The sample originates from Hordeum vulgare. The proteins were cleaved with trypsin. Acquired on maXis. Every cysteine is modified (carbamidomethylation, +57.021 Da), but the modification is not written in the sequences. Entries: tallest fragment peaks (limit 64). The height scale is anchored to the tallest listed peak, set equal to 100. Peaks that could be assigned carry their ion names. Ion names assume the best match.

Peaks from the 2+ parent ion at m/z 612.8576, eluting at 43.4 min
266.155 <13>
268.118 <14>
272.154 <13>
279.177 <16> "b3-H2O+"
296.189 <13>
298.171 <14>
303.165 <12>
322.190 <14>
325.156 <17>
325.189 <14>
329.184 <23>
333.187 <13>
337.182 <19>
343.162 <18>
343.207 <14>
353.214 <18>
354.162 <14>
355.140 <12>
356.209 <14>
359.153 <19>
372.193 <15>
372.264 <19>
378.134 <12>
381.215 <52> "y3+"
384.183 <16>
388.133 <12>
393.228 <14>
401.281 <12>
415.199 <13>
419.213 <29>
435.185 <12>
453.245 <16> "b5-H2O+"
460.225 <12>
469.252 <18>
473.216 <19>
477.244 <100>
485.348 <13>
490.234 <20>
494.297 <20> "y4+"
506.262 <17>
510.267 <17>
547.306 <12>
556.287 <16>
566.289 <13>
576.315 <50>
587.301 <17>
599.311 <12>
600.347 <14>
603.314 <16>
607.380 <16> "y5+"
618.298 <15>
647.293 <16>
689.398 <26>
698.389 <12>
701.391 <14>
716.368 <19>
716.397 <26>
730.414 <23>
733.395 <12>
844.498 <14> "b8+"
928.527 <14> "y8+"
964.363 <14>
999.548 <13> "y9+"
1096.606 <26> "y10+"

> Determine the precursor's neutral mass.
With 1.00728 as the proton mass, (m/z − 1.00728) × 2 = 1223.701 Da.

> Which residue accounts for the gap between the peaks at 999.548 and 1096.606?
Gap: 97.058 | Match: proline (P) | Residue mass: 97.053

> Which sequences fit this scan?
KPASSFLLFSK
Confidence in the match: 99%

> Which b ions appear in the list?
b8.

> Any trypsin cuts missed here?
No, none.

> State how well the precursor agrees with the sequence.
Against the calculated m/z of 612.8530, the error is +7.5 ppm.